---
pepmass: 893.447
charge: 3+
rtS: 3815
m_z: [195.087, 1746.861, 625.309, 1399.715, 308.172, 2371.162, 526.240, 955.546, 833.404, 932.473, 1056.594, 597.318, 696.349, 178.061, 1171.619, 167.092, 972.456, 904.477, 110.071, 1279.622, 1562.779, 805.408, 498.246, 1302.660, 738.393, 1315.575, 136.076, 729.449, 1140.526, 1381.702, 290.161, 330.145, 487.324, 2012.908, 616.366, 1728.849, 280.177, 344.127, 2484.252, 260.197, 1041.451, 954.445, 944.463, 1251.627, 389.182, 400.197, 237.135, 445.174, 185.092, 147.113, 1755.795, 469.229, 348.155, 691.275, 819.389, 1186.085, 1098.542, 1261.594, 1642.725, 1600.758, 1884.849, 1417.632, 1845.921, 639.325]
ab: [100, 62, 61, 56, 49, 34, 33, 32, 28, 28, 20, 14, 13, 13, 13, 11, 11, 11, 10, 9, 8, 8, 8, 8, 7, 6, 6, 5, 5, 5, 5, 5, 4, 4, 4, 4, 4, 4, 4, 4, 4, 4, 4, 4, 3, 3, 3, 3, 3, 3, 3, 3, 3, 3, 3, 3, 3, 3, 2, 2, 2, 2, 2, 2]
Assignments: y_1 = 147.113, y_2 = 260.197, y_4 = 487.324, y_5 = 616.366, y_6 = 729.449, y_8 = 955.546, y_9 = 1056.594, y_10 = 1171.619, y_11 = 1302.660, y_12 = 1399.715, y_13 = 1562.779, y_15 = 1746.861, y_16 = 1845.921, y_21 = 2371.162, y_21++ = 1186.085, y_22 = 2484.252, b_2 = 195.087, b_3 = 308.172, b_7 = 696.349, b_8 = 833.404, b_9 = 932.473, b_12 = 1279.622, y_12-H2O = 1381.702, y_15-H2O = 1728.849, b_3-H2O = 290.161, b_11-H2O = 1098.542, a_2 = 167.092, a_3 = 280.177, a_8 = 805.408, a_9 = 904.477, a_12 = 1251.627, PS internal = 185.092, HV internal = 237.135, PSY-H2O internal = 330.145, PMD internal = 344.127, PSY internal = 348.155, PGAY internal = 389.182, YHV internal = 400.197, PMDT internal = 445.174, PELE internal = 469.229, PGAYH internal = 526.240, PGAYHV internal = 625.309, PSYPMD internal = 691.275, imm. H = 110.071, imm. Y = 136.076
Likeliest peptide: GHIPGAYHVPSYPMDTPELEQVLK
Estimated probability: 99%
Other candidates: -
Mods: none
Calculated monoisotopic mass: 2677.3210 Da
Share of listed intensity explained: 87%
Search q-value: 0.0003
Residues whose order the peaks leave open: G1-H2, P4-Y7, P10-S11, P17-E18, Q21-V22

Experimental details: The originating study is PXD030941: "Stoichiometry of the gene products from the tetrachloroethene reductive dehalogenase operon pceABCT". Proteins were digested with trypsin. The instrument in this experiment was Orbitrap Exploris 480.